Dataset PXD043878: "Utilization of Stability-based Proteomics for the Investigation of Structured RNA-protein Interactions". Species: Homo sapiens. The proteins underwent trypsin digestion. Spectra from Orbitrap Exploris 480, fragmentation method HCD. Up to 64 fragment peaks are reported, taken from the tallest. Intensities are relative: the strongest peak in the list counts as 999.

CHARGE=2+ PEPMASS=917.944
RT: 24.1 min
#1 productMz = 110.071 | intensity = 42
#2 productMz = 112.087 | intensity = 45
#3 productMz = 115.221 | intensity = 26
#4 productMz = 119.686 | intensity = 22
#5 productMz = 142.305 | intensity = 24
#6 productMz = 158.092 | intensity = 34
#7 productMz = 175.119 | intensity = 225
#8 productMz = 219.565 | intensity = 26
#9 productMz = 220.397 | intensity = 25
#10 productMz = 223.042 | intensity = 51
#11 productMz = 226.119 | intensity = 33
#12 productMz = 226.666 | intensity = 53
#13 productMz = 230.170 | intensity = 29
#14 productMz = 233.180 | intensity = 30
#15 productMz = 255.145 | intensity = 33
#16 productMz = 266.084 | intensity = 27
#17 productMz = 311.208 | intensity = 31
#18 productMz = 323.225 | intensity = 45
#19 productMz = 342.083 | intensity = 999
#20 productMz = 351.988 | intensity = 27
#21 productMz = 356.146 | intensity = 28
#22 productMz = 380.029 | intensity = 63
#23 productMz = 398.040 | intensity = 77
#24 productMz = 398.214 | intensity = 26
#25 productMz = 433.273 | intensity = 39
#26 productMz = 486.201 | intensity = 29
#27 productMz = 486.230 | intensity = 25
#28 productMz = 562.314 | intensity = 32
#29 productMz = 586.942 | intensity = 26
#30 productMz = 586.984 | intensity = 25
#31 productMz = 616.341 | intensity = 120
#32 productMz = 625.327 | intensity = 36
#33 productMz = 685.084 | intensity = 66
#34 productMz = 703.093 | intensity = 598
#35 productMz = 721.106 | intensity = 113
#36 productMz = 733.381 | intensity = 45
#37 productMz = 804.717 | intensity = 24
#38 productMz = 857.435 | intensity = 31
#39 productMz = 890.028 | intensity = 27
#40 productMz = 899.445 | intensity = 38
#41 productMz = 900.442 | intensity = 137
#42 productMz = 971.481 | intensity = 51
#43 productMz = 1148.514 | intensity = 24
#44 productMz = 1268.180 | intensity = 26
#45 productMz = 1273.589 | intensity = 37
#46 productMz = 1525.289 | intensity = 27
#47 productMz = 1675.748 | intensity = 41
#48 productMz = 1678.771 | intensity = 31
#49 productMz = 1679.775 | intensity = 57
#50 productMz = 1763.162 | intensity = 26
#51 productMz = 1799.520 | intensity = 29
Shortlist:
1) (tmtpro)-QENGMPEEPATTAR (confidence 0.90)
Formula: C69[13C]7H124N20[15N]2O28S; Calculated mass: 1833.8852 Da; Matched intensity: 17%; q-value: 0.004; Species: Homo sapiens; Precursor neutral mass: 1833.873 Da
What each peak is:
175.119: y1
616.341: y6
971.481: y9
733.381: b4
112.087: imm R-NH3
433.273: b1
1273.589: y12
158.092: y1-NH3
562.314: b2